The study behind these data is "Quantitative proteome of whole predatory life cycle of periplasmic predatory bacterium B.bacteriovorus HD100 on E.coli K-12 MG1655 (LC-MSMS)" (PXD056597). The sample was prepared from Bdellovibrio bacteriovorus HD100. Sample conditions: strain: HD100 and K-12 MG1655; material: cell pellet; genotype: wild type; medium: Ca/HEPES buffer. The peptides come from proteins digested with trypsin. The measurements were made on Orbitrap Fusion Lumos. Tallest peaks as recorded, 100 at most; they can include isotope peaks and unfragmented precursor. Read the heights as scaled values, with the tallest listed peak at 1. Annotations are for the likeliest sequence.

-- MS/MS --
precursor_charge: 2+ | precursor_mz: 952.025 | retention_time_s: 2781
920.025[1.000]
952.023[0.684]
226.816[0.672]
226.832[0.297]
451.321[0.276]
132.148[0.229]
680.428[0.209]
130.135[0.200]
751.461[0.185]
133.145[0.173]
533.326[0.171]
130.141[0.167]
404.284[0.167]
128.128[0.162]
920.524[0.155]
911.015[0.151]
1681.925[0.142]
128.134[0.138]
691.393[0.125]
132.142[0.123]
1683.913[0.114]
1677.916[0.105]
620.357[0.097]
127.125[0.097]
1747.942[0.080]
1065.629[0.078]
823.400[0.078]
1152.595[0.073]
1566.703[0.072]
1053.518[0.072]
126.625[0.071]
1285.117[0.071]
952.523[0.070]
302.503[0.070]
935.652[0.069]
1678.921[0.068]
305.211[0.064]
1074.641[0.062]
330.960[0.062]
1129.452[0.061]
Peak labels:
451.321  y1 +K[+304.2071]
680.428  y4 +GTA
751.461  y5 +A
1065.629  y8 +SQV
404.284  b1 +[+304.2071]-V
533.326  b2 +E
620.357  b3 +S
691.393  b4 +A
1053.518  b7 +M[+15.9949]SQ
1152.595  b8 +V
920.025  parent-CH4SO++
952.023  parent++
127.125  tag reporter
128.128  tag reporter
128.134  tag reporter
130.135  tag reporter
130.141  tag reporter
132.142  tag reporter
132.148  tag reporter
133.145  tag reporter
920.524  parent-CH4SO++ isotope
952.523  parent++ isotope
Sequences that fit: {"[+304.2071]-VESAM[+15.9949]SQVAGTAK[+304.2071]": "99%"}
Formula: C68[13C]14H141N17[15N]4O27S
Calculated mass: 1902.0378 Da
Matched intensity: 67%
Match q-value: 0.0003
Protein: Large ribosomal subunit protein uL11 (rplK, P62432)
Protein positions: 121-133